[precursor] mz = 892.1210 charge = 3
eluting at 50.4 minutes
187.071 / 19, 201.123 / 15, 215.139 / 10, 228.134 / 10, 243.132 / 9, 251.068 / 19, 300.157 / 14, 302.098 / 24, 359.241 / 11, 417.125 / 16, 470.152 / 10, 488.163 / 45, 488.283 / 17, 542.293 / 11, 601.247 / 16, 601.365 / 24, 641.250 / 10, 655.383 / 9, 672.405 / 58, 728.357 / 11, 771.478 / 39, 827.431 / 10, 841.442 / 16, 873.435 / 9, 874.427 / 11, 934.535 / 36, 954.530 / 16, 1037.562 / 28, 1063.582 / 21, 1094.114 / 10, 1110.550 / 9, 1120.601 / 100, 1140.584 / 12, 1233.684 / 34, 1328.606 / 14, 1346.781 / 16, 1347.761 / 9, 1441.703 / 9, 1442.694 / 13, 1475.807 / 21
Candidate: DADDAIADLNGKELLGEYVALELAR - secure
Calculated mass: 2673.3497 Da | Error: -3.2 ppm | Backbone bonds with an ion: 16 of 24 | Neutral mass: 2673.341 Da | Stretches of unproven order: D1-A2, A7-K12, L23-R25
Matched peaks: y3 359.241 | y4 488.283 | y5 601.365 | y6 672.405 | y7 771.478 | y8 934.535 | y9 1063.582 | y10 1120.601 | y11 1233.684 | y12 1346.781 | y13 1475.807 | y19++ 1037.562 | y20++ 1094.114 | b2 187.071 | b3 302.098 | b4 417.125 | b5 488.163 | b6 601.247 | b13 1328.606 | y6-NH3 655.383 | b5-H2O 470.152 | EL-CO internal 215.139 | LN internal 228.134 | EL internal 243.132 | DAI internal 300.157

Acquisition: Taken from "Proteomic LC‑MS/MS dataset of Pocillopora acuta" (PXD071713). The sample under study is from Pocillopora acuta. Experimental condition: material: whole larvae (pool of 10); time: planula larva. The proteins were cleaved with trypsin. Peptides were fragmented with HCD and the spectra were recorded on Q Exactive HF.